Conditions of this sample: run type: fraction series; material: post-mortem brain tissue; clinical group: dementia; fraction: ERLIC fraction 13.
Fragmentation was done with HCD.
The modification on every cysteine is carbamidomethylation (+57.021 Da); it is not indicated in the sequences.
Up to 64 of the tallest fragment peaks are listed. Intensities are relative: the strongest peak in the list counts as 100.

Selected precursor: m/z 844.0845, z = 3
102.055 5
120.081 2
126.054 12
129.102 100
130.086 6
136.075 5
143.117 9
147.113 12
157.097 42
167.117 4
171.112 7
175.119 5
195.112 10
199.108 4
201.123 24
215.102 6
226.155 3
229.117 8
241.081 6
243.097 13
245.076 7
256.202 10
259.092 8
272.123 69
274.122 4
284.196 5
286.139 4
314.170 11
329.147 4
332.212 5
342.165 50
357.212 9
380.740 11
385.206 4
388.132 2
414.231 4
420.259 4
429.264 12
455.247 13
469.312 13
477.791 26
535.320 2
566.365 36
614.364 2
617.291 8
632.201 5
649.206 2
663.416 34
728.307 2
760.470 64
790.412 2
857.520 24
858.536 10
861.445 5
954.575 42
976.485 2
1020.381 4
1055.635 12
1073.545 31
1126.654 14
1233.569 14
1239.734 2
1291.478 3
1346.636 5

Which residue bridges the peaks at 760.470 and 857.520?
The spacing comes out at 97.050. That corresponds to proline (P), residue mass 97.053.

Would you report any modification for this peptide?
No modifications to list.

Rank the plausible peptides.
GVDLGSMDEEEEIATPPPPPPPKK
Probability: 99%
Competing matches: n/a

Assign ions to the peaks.
102.055 [immonium E], 129.102 [a2+], 130.086 [y1-NH3+], 143.117 [LG-CO internal], 147.113 [y1+], 157.097 [b2+], 167.117 [PP-CO internal], 171.112 [LG internal], 195.112 [PP internal], 199.108 [TP internal], 201.123 [DL-CO internal], 215.102 [VD internal], 226.155 [PK internal], 229.117 [DL internal], 241.081 [EE-H2O internal], 245.076 [DE internal], 259.092 [EE internal], 272.123 [b3+], 286.139 [DLG internal], 314.170 [EIA internal], 332.212 [y6++], 357.212 [a4+], 380.740 [y7++], 385.206 [b4+], 388.132 [EEE internal], 420.259 [PPPK internal], 429.264 [y8++], 469.312 [y4+], 477.791 [y9++], 566.365 [y5+], 614.364 [PPPPPK internal], 663.416 [y6+], 760.470 [y7+], 857.520 [y8+], 954.575 [y9+], 1126.654 [y11+], 1239.734 [y12+]

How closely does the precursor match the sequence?
The m/z calculates to 844.0842, so the error is +0.3 ppm.

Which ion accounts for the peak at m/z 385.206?
That's b4+ at m/z 385.206, in other words the first 4 residues (GVDL), charge 1+.